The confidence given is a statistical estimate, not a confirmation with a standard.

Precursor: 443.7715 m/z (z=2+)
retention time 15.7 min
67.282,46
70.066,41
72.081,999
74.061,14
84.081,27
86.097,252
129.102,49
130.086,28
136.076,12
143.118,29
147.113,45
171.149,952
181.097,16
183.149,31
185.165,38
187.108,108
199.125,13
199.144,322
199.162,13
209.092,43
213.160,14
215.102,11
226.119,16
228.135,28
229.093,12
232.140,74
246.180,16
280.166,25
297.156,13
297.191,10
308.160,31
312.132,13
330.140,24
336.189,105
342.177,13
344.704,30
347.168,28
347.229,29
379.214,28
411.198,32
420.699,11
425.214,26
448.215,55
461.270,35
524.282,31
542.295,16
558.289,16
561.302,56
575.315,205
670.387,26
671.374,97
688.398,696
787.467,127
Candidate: VVINNTVK
Conf.: almost certain, 99%
Mods: none | Bond coverage: 7 of 7 | Observed mass: 885.528 Da | Order taken from the database: none
Interpreted peaks: immonium V at 72.081 | immonium T at 74.061 | immonium K-NH3 at 84.081 | immonium L/I at 86.097 | y1-H2O at 129.102 | y1-NH3 at 130.086 | y1 at 147.113 | a2 at 171.149 | internal VI-CO at 185.165 | b2 at 199.144 | internal VI at 213.160 | internal IN at 228.135 | internal NN at 229.093 | y2 at 246.180 | internal NNT-H2O at 312.132 | internal NNT at 330.140 | y6-NH3(2+) at 336.189 | internal INN at 342.177 | y6(2+) at 344.704 | y3 at 347.229 | y4 at 461.270 | y5-NH3 at 558.289 | y5 at 575.315 | y6-H2O at 670.387 | y6-NH3 at 671.374 | y6 at 688.398 | y7 at 787.467

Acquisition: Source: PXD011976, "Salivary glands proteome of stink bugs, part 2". The specimen is from Nezara viridula. Salivary gland proteomes of two phytophagous stink bugs, the invasive brown marmorated stink bug and the native southern green stink bug, were characterised by LC-MS/MS to compare salivary protein functions relevant to plant-insect interactions. This part of the dataset holds the southern green stink bug sample. Recorded for this sample: material: salivary glands; sex and stage: mature female; extract: soluble protein extract, trypsin digest. Digestion was done with trypsin. Acquisition was done on Q Exactive Plus.